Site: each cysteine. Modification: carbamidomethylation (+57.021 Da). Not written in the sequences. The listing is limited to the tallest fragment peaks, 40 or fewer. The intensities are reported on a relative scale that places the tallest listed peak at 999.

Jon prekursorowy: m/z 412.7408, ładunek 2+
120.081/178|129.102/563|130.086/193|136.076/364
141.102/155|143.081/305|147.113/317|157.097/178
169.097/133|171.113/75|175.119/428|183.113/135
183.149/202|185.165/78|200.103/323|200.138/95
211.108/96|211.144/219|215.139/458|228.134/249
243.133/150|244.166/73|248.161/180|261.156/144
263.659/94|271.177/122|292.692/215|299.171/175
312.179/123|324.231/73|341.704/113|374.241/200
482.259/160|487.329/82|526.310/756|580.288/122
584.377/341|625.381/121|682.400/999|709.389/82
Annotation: 682.400: y(6), 526.310: y(4), 175.119: y(1), 200.103: b(2), 143.081: b(1), 299.171: b(3), 312.179: y(2), 271.177: a(3), 625.381: y(5), 341.704: y(6)++, 263.659: y(4)++
Peptide matches: {"[+43.0058]-VGVITHR": "fairly high"}
Modifications: carbamylation on the N-terminus
Chemical formula: C35H61N13O10
Monoisotopic mass: 823.4664 Da
Share of listed intensity explained: 39%
Neutral mass: 823.467 Da

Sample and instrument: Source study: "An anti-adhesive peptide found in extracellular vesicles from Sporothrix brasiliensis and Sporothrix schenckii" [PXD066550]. Sample organism: Sporothrix sp. Extracellular vesicles were isolated from two sporotrichosis agents, Sporothrix brasiliensis and Sporothrix schenckii, grown on solid medium, and their protein cargo was characterised by label-free proteomics to find shared and species-specific components. Three biological replicates per species were run, mostly in technical duplicate. Digestion: trypsin. Acquired on Orbitrap Exploris 480 with HCD.